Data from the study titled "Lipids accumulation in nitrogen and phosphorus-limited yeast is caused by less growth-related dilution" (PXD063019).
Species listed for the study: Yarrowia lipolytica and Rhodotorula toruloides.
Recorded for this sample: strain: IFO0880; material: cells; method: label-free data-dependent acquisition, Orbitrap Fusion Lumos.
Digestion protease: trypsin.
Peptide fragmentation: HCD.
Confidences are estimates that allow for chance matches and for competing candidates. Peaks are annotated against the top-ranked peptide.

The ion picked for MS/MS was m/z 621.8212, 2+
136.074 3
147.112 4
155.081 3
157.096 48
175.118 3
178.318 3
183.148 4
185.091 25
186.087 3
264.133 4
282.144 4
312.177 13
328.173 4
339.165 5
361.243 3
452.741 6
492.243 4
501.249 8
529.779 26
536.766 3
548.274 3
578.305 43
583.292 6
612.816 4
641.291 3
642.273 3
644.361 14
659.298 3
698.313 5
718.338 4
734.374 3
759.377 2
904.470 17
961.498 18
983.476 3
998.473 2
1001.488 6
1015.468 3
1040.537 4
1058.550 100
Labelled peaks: y(10) 1058.550, a(2) 157.096, y(11)++ 578.305, y(10)++ 529.779, b(2) 185.091, y(9) 961.498, y(8) 904.470, y(6) 644.361, y(8)++ 452.741, b(4) 339.165, p-H2O++ 612.816, b(3)-H2O 264.133, y(10)-H2O 1040.537, y(1) 147.112, b(3) 282.144, y(3) 361.243, internal-PG 155.081, immonium Y 136.074
Candidate: SPPGPYPADLTK
Estimated probability: 99%
Calculated monoisotopic mass: 1241.6292 Da
Share of listed intensity explained: 78%
Taxon: Rhodotorula toruloides
Neutral mass: 1241.628 Da
Order not shown by the fragments: P5-Y6, P7-D9, L10-T11